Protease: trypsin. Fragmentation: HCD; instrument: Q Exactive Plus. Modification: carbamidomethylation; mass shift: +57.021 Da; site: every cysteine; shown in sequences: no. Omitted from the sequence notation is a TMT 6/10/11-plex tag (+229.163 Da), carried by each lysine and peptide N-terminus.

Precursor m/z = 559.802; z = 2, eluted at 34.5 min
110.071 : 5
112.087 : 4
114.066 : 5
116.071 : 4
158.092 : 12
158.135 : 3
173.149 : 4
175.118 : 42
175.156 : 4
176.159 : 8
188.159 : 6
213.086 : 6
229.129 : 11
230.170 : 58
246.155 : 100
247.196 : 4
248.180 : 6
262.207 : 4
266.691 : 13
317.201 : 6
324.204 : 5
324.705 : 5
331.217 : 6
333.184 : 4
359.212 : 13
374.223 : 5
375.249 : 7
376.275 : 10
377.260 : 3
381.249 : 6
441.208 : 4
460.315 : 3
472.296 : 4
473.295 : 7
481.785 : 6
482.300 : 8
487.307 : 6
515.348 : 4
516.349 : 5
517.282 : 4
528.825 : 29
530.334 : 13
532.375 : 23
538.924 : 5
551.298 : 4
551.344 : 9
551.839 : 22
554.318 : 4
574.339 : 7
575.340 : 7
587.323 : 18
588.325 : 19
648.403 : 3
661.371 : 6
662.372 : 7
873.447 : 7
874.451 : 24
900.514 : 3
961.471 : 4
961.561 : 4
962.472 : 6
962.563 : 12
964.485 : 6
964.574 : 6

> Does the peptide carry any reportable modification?
No, nothing to report.

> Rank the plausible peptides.
SGLSSPDAR 0.99

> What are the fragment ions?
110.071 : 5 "?"
112.087 : 4 "R-NH3 immonium"
114.066 : 5 "?"
116.071 : 4 "?"
158.092 : 12 "y1-NH3"
158.135 : 3 "?"
173.149 : 4 "?"
175.118 : 42 "y1"
175.156 : 4 "?"
176.159 : 8 "?"
188.159 : 6 "?"
213.086 : 6 "?"
229.129 : 11 "y2-NH3"
230.170 : 58 "intact tag"
246.155 : 100 "y2"
247.196 : 4 "?"
248.180 : 6 "?"
262.207 : 4 "?"
266.691 : 13 "?"
317.201 : 6 "b1"
324.204 : 5 "?"
324.705 : 5 "?"
331.217 : 6 "?"
333.184 : 4 "?"
359.212 : 13 "?"
374.223 : 5 "b2"
375.249 : 7 "?"
376.275 : 10 "?"
377.260 : 3 "?"
381.249 : 6 "?"
441.208 : 4 "y4-NH3"
460.315 : 3 "?"
472.296 : 4 "?"
473.295 : 7 "?"
481.785 : 6 "?"
482.300 : 8 "?"
487.307 : 6 "b3"
515.348 : 4 "?"
516.349 : 5 "?"
517.282 : 4 "?"
528.825 : 29 "?"
530.334 : 13 "?"
532.375 : 23 "?"
538.924 : 5 "?"
551.298 : 4 "?"
551.344 : 9 "?"
551.839 : 22 "?"
554.318 : 4 "?"
574.339 : 7 "b4"
575.340 : 7 "?"
587.323 : 18 "?"
588.325 : 19 "?"
648.403 : 3 "?"
661.371 : 6 "b5"
662.372 : 7 "?"
873.447 : 7 "b7"
874.451 : 24 "?"
900.514 : 3 "?"
961.471 : 4 "?"
961.561 : 4 "?"
962.472 : 6 "?"
962.563 : 12 "?"
964.485 : 6 "?"
964.574 : 6 "?"

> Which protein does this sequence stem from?
Nuclear factor of activated T-cells, cytoplasmic 2 (Nfatc2, Q60591), residues 735 to 743.

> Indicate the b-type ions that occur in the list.
b1, b2, b3, b4, b5 and b7.

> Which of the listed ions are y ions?
y1 and y2.